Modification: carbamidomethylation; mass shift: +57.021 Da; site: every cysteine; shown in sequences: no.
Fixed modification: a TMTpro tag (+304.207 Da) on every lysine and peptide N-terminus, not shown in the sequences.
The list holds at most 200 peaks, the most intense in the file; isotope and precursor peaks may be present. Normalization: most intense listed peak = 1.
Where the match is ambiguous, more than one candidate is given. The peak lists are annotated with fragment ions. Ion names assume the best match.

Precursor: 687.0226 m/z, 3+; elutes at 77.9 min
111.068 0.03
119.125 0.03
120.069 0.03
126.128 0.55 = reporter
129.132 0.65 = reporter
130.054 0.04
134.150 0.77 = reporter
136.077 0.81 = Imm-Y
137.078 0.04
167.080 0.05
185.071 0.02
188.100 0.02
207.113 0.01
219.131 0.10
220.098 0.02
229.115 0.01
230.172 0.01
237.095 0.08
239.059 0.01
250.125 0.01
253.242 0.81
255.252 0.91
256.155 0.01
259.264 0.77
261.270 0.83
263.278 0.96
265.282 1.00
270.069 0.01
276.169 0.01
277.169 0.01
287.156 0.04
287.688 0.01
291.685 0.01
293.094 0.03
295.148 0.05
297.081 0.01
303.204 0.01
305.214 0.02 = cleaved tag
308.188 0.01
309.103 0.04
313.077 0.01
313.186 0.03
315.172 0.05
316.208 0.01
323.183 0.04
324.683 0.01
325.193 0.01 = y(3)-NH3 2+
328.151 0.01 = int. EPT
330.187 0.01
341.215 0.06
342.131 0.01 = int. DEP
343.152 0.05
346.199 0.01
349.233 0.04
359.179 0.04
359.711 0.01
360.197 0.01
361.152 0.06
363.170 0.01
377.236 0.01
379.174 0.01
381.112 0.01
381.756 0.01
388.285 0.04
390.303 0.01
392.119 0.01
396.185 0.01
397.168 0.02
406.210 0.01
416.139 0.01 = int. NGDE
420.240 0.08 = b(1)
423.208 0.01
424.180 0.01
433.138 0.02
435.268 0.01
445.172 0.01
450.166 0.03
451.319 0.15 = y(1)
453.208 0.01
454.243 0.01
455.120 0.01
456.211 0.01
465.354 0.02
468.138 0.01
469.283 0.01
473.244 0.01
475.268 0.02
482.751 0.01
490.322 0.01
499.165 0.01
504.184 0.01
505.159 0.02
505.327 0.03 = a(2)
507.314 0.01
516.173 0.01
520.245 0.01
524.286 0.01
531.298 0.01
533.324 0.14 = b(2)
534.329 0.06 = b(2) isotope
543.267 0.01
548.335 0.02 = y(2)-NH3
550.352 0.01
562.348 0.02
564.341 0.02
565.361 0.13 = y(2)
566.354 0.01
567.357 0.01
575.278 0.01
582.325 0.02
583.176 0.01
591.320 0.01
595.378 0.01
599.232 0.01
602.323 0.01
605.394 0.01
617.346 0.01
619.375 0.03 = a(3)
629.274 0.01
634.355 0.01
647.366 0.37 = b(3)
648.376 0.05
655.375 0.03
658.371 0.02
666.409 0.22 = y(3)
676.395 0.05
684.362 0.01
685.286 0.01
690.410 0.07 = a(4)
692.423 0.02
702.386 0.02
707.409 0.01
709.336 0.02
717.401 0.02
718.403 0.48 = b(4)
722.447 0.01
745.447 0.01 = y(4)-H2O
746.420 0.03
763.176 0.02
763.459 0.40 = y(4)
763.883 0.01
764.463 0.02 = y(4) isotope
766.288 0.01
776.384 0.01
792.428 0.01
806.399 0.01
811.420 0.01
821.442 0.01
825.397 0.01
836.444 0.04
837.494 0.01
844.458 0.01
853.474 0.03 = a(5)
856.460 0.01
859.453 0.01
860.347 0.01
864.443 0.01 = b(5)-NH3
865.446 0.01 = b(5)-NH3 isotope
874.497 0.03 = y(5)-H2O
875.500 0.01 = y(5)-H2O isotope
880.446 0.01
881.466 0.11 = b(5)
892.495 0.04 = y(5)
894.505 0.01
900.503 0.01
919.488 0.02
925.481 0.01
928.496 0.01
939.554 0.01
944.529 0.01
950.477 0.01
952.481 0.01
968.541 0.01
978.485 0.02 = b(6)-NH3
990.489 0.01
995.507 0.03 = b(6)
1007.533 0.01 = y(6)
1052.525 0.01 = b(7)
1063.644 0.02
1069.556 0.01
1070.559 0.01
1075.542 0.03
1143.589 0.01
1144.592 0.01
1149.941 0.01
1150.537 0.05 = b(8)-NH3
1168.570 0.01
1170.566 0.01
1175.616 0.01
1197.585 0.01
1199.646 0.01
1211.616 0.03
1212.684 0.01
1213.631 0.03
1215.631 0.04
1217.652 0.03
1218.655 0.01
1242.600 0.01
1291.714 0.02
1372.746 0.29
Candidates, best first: {"DINAYNGDEPTNK": "confident"}
Mods: only the fixed ones; Formula: C76[13C]14H141N19[15N]4O31; Error: -2.7 ppm; Share of listed intensity explained: 40%; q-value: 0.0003; Neutral mass: 2058.046 Da

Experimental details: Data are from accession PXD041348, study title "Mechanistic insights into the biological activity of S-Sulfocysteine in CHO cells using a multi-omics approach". organism=Cricetulus griseus. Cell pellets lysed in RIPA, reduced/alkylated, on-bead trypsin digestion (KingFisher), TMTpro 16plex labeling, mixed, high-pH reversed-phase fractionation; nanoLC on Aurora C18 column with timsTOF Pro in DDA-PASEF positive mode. The sample: run type: fraction series; strain: CHO-K1 GS; material: cells; extract: tryptic peptides, high pH reversed-phase fraction; fraction: fraction 2. Digest: trypsin. Acquired on timsTOF Pro.